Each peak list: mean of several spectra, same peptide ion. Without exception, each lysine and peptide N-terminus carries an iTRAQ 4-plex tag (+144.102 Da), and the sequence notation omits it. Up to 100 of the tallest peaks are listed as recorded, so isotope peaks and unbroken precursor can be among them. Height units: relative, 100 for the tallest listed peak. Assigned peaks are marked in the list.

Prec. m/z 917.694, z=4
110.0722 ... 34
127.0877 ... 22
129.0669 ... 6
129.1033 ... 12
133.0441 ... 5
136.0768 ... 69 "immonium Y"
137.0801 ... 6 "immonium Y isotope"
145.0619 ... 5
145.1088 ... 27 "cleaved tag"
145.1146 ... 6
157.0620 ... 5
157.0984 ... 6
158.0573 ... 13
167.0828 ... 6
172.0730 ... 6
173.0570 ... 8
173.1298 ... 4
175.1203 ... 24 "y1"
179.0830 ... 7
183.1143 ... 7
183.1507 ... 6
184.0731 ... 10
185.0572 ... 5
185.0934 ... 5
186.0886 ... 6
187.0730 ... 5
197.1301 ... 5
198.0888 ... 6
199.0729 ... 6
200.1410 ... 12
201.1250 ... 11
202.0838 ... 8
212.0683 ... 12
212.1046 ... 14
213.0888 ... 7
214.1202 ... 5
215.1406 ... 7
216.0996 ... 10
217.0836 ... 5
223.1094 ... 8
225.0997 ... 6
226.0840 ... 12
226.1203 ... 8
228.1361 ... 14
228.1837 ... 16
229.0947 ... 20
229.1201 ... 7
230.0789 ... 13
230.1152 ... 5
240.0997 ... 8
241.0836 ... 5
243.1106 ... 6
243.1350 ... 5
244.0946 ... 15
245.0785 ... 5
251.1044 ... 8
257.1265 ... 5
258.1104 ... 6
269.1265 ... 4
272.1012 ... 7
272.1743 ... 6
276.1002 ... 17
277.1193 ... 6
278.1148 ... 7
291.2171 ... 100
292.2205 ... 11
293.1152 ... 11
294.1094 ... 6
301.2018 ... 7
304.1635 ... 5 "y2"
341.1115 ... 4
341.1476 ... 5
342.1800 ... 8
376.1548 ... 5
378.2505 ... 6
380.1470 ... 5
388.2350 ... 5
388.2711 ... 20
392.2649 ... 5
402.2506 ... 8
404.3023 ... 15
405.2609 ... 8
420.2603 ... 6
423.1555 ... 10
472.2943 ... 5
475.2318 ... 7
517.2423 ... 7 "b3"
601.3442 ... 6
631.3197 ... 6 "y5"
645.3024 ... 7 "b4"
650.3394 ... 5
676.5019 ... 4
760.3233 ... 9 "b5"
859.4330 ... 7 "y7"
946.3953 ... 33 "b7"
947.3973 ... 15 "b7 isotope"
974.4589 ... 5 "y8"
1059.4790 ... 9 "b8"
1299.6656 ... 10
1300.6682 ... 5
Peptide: ENEQDADIIAQGSSGQTQEYIKDVENNVER
Conf.: fairly high
Monoisotopic mass: 3666.7489 Da; Explained intensity: 22%; Residues whose order the peaks leave open: E1-E3, A6-D7, I9-K22, V24-E25, N26-V28

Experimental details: Species of origin: Plasmodium falciparum. Precursor fragmentation: HCD.